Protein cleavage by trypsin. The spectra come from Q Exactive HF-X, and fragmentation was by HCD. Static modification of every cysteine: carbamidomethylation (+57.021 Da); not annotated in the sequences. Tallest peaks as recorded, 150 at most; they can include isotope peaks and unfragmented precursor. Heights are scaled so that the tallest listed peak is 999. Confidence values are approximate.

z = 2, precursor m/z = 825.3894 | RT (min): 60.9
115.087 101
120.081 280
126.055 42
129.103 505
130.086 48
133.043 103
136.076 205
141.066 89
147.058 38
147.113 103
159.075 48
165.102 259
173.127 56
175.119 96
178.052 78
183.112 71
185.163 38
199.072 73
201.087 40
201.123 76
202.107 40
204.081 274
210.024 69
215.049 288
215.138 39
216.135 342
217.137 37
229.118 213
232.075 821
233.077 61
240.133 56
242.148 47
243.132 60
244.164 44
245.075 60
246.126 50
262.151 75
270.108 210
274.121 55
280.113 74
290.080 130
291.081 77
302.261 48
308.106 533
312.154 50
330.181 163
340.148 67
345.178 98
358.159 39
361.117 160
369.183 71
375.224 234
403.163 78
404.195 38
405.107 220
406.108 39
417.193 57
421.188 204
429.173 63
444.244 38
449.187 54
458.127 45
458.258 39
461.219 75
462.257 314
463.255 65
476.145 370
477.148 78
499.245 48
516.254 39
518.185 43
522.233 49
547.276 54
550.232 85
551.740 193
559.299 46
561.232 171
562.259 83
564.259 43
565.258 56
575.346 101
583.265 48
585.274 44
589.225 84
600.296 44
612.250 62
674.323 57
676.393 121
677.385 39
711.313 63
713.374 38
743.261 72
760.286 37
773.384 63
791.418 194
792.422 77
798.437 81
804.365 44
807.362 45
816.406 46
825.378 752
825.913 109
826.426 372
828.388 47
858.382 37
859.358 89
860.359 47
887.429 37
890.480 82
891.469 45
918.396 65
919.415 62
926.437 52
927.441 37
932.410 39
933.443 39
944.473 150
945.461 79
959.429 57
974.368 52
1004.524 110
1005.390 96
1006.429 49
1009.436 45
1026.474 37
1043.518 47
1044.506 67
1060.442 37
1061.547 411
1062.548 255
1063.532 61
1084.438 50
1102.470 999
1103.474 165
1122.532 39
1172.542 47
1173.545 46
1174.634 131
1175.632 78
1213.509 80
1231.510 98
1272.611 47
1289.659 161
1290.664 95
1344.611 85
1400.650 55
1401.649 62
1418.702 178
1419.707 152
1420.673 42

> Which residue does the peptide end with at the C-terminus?
Valine, V.

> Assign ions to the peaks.
133.043  Imm-C(cam)
204.081  a(2)
229.118  y(2)-H2O
232.075  b(2)
233.077  b(2) M+1
340.148  internal EDL-H2O
345.178  internal SKE
358.159  internal EDL
361.117  b(3)
375.224  y(3)
405.107  internal CED
406.108  internal CED M+1
444.244  y(4)-H2O
458.127  b(4)-H2O
458.258  internal LSKE
462.257  y(4)
476.145  b(4)
477.148  b(4) M+1
561.232  a(5)
575.346  y(5)
589.225  b(5)
676.393  y(6)
743.261  b(7)-NH3
760.286  b(7)
791.418  y(7)
792.422  y(7) M+1
859.358  b(8)
860.359  b(8) M+1
890.480  y(8)
1004.524  y(9)
1061.547  y(10)
1062.548  y(10) M+1
1174.634  y(11)
1175.632  y(11) M+1
1289.659  y(12)
1290.664  y(12) M+1
1418.702  y(13)
1419.707  y(13) M+1

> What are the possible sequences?
#1 ACEDLGNVDTLSKEV (prob. 99%)

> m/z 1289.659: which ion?
That's y(12) at m/z 1289.659, in other words the last 12 residues (DLGNVDTLSKEV), charge 1+.

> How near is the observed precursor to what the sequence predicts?
The error is +1.7 ppm, given a calculated m/z of 825.3880.

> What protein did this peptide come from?
fructose-bisphosphate aldolase (Esi_0138_0072, D7FJY2), residues 306 to 320.